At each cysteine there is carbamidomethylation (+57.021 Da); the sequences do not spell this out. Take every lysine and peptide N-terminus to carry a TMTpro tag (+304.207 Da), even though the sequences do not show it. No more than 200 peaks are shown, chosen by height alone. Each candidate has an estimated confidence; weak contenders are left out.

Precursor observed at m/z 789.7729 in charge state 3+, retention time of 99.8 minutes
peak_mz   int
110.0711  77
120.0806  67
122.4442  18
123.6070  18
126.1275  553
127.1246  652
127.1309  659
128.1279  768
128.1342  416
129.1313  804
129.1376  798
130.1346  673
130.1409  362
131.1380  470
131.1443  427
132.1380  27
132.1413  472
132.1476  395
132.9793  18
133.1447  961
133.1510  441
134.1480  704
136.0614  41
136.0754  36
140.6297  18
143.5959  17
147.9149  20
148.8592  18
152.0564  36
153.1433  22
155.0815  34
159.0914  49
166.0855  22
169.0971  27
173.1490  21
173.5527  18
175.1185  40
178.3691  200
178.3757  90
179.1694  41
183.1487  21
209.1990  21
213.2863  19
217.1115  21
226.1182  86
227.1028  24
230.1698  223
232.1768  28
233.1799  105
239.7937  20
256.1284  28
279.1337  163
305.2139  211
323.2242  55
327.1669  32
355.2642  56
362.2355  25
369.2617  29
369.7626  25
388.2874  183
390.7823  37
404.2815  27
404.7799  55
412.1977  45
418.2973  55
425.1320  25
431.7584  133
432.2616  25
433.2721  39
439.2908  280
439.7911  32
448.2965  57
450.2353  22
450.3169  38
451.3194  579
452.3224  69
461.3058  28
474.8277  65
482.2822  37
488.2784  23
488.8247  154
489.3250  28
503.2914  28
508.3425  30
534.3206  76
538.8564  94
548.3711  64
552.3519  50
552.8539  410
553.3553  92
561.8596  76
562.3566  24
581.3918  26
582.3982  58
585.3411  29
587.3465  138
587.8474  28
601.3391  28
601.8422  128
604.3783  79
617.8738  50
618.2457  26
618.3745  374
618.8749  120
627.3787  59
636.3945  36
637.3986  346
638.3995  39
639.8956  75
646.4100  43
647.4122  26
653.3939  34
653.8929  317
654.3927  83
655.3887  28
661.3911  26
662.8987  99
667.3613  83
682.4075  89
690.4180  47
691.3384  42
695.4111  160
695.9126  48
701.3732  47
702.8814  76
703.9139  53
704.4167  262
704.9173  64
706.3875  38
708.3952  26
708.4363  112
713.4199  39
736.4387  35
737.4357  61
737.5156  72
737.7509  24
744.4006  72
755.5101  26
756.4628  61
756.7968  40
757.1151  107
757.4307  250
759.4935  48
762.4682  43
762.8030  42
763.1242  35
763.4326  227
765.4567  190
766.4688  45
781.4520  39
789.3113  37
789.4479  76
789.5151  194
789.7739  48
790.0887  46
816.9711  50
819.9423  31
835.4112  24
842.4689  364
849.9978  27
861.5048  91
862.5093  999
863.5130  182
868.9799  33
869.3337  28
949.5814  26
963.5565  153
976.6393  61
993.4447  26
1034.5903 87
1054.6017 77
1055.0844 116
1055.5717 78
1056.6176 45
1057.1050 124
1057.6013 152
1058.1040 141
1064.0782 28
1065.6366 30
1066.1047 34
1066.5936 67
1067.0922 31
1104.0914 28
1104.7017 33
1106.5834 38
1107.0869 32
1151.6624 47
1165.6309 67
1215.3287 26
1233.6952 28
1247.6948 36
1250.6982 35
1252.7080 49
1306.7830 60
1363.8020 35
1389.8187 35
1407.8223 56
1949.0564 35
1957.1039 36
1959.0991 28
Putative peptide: KAS[+79.9663]VQMATPGAWK
Certainty: 99%
Error: -1.5 ppm
Share of listed intensity explained: 69%
Annotation: reporter ion 126.13; reporter ion 127.12; reporter ion 127.13; reporter ion 128.13; reporter ion 128.13; reporter ion 129.13; reporter ion 129.14; reporter ion 130.13; reporter ion 130.14; reporter ion 131.14; reporter ion 131.14; reporter ion 132.14; reporter ion 132.14; reporter ion 132.15; reporter ion 133.14; reporter ion 133.15; reporter ion 134.15; int(PG) 155.08; imm(W) 159.09; int(PGA) 226.12; int(TPG) 256.13; tag ion 305.21; int(ATPG) 327.17; b1^2 369.26; b1^2 13C 369.76; b2^2 404.78; int(PGAW) 412.20; y5^2 431.76; y5^2 13C 432.26; b3-H3PO4^2 439.29; b3-H3PO4^2 13C 439.79; y1 451.32; y1 13C 452.32; y6^2 482.28; b3^2 488.28; b4-H3PO4^2 488.82; b4-H3PO4^2 13C 489.33; b5-H3PO4^2 552.85; b5-H3PO4^2 13C 553.36; b5^2 601.84; b6-H3PO4^2 618.37; b6-H3PO4^2 13C 618.87; y2 637.40; y2 13C 638.40; b7-H3PO4^2 653.89; b7-H3PO4^2 13C 654.39; b6^2 667.36; b7^2 702.88; b8-H3PO4^2 704.42; b8-H3PO4^2 13C 704.92; y3 708.44; b1 737.52; b8-H2O^2 744.40; parent-H3PO4^3 757.12; y4 765.46; b10-H3PO4^2 781.45; parent^3 789.77; b11-H3PO4^2 816.97; y5 862.51; y5 13C 863.51; y6 963.56; b4-H3PO4 976.64; y7 1034.59; b4-H2O 1056.62; b5-H3PO4 1104.70; y8 1165.63; b7-H3PO4 1306.78; b8-H3PO4 1407.82

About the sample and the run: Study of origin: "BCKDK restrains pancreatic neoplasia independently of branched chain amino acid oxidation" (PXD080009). The specimen is from Mus musculus. The sample: material: pancreas tissue; extract: phosphopeptide enrichment (Fe-NTA). Digestion enzyme: trypsin. Fragment spectra were generated by HCD and measured on Orbitrap Fusion Lumos.